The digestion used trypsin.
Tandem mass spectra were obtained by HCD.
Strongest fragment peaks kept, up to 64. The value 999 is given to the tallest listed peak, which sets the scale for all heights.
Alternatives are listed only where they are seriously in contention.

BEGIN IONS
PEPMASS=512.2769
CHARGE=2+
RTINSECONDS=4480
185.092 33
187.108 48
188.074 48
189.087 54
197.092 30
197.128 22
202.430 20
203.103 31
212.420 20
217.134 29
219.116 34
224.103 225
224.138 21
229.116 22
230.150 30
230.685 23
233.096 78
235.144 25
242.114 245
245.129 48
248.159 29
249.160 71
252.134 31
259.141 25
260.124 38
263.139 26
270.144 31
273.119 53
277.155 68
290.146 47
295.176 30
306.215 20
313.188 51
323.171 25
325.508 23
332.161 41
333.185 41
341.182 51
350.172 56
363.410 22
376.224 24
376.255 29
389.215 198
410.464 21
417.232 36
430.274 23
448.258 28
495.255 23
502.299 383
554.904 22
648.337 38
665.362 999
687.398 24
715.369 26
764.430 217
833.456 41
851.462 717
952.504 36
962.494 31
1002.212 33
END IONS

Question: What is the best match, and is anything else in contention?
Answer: ATSVYLVDR [99%]

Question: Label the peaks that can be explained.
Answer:
665.362  y5
851.462  y7
502.299  y4
242.114  b3-H2O
764.430  y6
389.215  y3
249.160  int. YL-CO
277.155  int. YL
350.172  int. SVY
189.087  int. TS
273.119  y2-NH3
341.182  b4-H2O
187.108  int. SV
290.146  y2
333.185  y5(2+)
332.161  int. SVY-H2O
833.456  y7-H2O
260.124  b3
648.337  y5-NH3
417.232  y7-H2O(2+)
952.504  y8
263.139  int. VY
235.144  int. VY-CO
376.224  int. VYL

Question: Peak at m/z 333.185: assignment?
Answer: The identity of the m/z 333.185 peak is y5(2+): the last 5 residues (YLVDR), charge 2+.

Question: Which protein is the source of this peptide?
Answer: Ribonuclease R (rnr, Q8KF23), residues 310 to 318.